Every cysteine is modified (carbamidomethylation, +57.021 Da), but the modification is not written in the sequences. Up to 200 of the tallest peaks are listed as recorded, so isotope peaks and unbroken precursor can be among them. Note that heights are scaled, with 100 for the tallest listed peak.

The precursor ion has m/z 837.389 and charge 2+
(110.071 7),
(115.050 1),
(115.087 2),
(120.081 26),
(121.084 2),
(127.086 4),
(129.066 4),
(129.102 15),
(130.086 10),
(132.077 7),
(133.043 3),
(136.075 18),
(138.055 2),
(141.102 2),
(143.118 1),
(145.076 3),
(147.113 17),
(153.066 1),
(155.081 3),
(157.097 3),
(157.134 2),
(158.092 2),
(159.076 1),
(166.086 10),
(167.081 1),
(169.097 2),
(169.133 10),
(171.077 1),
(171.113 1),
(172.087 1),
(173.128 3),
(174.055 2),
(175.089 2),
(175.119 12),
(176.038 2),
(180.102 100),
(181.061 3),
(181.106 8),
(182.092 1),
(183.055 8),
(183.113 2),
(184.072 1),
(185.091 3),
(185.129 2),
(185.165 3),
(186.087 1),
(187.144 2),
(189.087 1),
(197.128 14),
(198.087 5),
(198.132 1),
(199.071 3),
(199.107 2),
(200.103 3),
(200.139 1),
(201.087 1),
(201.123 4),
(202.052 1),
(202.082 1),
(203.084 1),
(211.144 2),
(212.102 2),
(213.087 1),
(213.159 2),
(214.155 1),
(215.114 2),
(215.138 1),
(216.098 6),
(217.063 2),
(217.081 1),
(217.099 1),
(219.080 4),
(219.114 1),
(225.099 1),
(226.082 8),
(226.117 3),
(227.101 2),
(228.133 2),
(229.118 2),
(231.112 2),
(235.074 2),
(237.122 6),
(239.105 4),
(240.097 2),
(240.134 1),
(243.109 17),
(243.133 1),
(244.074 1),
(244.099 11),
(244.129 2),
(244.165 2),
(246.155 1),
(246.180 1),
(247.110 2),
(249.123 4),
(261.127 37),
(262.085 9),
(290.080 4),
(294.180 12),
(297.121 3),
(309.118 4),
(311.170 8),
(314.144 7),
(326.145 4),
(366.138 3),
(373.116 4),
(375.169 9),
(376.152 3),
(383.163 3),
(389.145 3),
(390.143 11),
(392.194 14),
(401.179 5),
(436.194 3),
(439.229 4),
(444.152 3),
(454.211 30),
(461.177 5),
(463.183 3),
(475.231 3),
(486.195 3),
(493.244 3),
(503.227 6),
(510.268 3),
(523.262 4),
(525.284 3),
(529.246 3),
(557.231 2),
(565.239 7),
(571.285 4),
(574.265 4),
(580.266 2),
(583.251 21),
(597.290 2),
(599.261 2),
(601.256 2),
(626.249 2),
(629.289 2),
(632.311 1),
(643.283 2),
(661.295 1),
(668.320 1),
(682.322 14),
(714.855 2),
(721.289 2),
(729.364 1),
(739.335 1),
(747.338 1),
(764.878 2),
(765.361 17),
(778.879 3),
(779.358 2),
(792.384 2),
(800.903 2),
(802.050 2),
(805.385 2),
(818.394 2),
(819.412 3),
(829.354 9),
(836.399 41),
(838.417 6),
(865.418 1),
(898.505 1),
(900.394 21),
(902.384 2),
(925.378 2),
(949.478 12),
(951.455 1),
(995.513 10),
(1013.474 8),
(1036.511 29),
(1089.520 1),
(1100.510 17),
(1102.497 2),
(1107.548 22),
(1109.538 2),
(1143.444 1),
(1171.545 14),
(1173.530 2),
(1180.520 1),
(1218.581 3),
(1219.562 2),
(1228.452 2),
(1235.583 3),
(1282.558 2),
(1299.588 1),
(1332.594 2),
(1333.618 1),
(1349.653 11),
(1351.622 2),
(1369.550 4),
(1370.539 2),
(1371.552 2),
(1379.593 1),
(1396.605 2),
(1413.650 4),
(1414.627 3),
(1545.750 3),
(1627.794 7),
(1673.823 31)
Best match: LM[+15.9949]NQASLAM[+15.9949]VECFK - 99%
Modified residues: oxidation on M2 and oxidation on M9; Monoisotopic mass: 1672.7623 Da; Cleavages seen: 12 of 13; Observed mass: 1672.763 Da
Matched peaks: y7-CH4SO = 836.399 | b2 = 261.127 | y3 = 454.211 | y9-CH4SO = 1036.511 | immonium F = 120.081 | y10-CH4SO = 1107.548 | y4 = 583.251 | y7 = 900.394 | y9 = 1100.510 | y1 = 147.113 | y6-CH4SO = 765.361 | y1-H2O = 129.102 | y5 = 682.322 | b2-CH4SO = 197.128 | y10 = 1171.545 | y8-CH4SO = 949.478 | y2 = 294.180 | internal-M[+15.9949]NQ = 390.143 | y12-CH4SO = 1349.653 | y1-NH3 = 130.086 | b3 = 375.169 | y6 = 829.354 | y8 = 1013.474 | b3-CH4SO = 311.170 | y4-H2O = 565.239 | internal-NQA = 314.144 | b4 = 503.227 | internal-M[+15.9949]NQA = 461.177 | internal-NQAS = 401.179 | b5 = 574.265 | y12 = 1413.650 | b4-CH4SO = 439.229 | immonium C(cam) = 133.043 | b5-CH4SO = 510.268 | internal-M[+15.9949]VE = 376.152 | internal-VEC = 389.145 | a4 = 475.231 | b6-H2O = 643.283 | immonium F isotope = 121.084 | prec-CH4SO^2+ = 805.385 | b6 = 661.295 | b2-CH4SO isotope = 198.132

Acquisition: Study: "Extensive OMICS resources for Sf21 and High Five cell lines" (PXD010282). The study covers Spodoptera frugiperda and Trichoplusia ni. Recorded for this sample: strain: Sf21; material: cells; extract: tryptic peptides, high pH reversed-phase prefractionated; method: MaxQuant Andromeda peak list, HCD FTMS. Protein digestion was performed with trypsin. Fragments with a clear isotope pattern were recalculated as singly charged ions.